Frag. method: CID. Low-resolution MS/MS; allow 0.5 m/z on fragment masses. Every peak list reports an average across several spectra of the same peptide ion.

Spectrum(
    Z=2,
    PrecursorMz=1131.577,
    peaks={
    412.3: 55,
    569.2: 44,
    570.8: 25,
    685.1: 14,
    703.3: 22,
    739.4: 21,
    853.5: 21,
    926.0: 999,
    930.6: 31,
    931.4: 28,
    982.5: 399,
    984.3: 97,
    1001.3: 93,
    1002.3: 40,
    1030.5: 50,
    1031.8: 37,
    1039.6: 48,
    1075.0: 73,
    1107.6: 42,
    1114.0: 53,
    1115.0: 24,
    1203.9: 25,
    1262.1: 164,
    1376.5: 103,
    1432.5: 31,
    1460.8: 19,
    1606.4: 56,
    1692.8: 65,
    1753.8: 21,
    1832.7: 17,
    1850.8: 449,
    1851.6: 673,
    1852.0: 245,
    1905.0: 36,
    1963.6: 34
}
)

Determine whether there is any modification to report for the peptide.
Yes, as follows: carbamidomethylation on C13.

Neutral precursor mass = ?
The calculation (m/z − 1.00728) × 2 returns 2261.139 Da.

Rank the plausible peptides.
* NAIIPFTEDPYAC(cam)SNPLLVK	99%

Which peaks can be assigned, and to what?
412.3 (b4); 569.2 (y5); 739.4 (b7-H2O); 926.0 (y16^2+); 982.5 (y17^2+); 984.3 (b9-NH3 or y9-NH3); 1001.3 (b9 or y9); 1376.5 (y12); 1753.8 (y15); 1832.7 (y16-H2O); 1850.8 (y16)

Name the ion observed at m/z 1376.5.
Peak m/z 1376.5 -> y12: the last 12 residues (DPYACSNPLLVK), charge 1+.